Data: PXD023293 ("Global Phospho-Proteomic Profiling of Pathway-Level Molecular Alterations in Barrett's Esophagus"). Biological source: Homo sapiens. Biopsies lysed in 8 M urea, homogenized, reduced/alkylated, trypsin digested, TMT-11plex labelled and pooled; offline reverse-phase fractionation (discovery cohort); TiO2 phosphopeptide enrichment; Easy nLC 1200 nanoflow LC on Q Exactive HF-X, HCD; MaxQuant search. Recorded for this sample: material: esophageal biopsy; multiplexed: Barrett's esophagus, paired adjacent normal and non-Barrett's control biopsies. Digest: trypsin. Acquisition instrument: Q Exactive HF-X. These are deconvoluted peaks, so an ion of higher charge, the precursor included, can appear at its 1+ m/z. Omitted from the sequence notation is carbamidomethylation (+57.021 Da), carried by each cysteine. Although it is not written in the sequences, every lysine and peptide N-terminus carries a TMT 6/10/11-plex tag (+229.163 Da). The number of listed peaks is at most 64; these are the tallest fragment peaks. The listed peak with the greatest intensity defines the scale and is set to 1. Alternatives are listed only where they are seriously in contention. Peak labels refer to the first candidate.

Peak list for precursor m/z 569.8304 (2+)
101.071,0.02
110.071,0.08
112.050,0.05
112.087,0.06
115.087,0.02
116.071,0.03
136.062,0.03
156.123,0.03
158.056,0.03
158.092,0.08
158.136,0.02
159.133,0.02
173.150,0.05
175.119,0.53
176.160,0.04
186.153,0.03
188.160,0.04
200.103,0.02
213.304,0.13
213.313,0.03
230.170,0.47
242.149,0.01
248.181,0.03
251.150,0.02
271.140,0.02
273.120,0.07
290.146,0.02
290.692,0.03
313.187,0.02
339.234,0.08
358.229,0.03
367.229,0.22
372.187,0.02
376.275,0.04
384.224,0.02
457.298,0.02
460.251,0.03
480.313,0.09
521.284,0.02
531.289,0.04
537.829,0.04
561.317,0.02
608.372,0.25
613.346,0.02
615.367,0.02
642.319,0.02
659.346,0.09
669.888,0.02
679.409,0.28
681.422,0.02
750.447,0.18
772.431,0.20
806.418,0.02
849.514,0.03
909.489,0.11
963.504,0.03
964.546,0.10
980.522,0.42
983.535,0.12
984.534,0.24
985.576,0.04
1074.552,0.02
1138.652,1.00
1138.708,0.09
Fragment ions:
- 101.071: Imm-Q
- 110.071: Imm-H
- 112.087: Imm-R-NH3
- 158.092: y1-NH3
- 175.119: y1
- 200.103: internal QA
- 230.170: cleaved tag
- 242.149: internal LQ
- 271.140: internal QAA
- 273.120: y2-NH3
- 290.146: y2
- 313.187: internal LQA
- 339.234: a1
- 367.229: b1
- 372.187: y3-NH3
- 384.224: internal LQAA
- 460.251: y4
- 480.313: b2
- 531.289: y5
- 561.317: precursor-NH3++
- 608.372: b3
- 642.319: y6-NH3
- 659.346: y6
- 679.409: b4
- 750.447: b5
- 772.431: y7
- 849.514: b6
- 964.546: b7
- 1138.652: precursor
Potential peptides: {"HLQAAVDR": "very high, 99%"}
PTMs: only the fixed ones; Molecular formula: C46[13C]4H84N15[15N]O14; Precursor error: +0.4 ppm; Protein match: Protein bicaudal D homolog 2 (BICD2, Q8TD16); Taxon: Homo sapiens; Precursor neutral mass: 1137.646 Da; Order not fixed by the main ion series: none